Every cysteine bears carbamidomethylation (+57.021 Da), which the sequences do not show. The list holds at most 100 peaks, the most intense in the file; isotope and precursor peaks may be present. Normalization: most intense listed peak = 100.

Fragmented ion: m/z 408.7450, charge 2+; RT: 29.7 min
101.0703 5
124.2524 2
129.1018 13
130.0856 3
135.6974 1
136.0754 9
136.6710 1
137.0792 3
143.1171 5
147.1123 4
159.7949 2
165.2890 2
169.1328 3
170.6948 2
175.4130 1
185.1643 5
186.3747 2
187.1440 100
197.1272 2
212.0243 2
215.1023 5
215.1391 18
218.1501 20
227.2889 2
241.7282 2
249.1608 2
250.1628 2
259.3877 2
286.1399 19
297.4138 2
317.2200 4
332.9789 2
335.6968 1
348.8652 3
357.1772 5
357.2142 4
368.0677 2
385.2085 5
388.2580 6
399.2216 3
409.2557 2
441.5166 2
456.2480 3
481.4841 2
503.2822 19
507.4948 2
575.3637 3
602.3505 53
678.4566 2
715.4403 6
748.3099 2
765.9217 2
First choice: TLVDAVAK
Confidence: 0.99
Molecular formula: C36H65N9O12 | Precursor error: +0.2 ppm | Share of listed intensity explained: 77% | Backbone bonds with an ion: 7 of 7 | Residues the ladder does not order: none
Peak assignments: 187.14 = a2, 602.35 = y6, 218.15 = y2, 286.14 = internal VDA, 503.28 = y5, 215.14 = b2, 129.10 = y1-H2O, 715.44 = y7, 388.26 = y4, 357.18 = internal DAVA, 385.21 = internal VDAV, 215.10 = internal VD, 147.11 = y1, 317.22 = y3, 130.09 = y1-NH3, 399.22 = internal LVDA, 197.13 = b2-H2O

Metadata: The sample material stems from Homo sapiens. Proteolysis was carried out with trypsin. Spectra were acquired by HCD fragmentation.